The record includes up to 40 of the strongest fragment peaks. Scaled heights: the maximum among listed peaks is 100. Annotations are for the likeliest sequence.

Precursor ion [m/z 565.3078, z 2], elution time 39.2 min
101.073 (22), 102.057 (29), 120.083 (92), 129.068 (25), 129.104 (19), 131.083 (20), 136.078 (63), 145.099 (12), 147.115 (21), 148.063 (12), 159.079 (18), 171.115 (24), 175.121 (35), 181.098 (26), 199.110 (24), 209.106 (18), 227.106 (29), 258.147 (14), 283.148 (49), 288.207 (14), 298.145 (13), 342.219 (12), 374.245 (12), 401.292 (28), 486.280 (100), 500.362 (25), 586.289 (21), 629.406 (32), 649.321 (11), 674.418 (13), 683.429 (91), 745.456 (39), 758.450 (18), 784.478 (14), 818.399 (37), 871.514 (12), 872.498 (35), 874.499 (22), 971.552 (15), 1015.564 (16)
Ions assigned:
y(1): 175.121
y(2): 288.207
y(3): 401.292
y(4): 500.362
y(5): 629.406
y(6): 758.450
y(7): 872.498
b(2): 129.068
a(2): 101.073
imm(E): 102.057
Proposed sequence: GAENEEVLIR
Posterior probability: 0.90
PTMs: none | Monoisotopic mass: 1128.5775 Da | Explained intensity: 23% | Bond coverage: 8 of 9 | Organism: Leuconostoc gasicomitatum | Observed mass: 1128.601 Da

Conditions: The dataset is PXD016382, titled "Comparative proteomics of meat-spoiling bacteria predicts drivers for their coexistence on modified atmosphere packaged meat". Conditions of this sample: material: bacterial cells; medium: meat simulation medium; time: exponential growth phase. Proteolysis: trypsin. The spectra come from Q Exactive HF-X, and fragmentation was by HCD.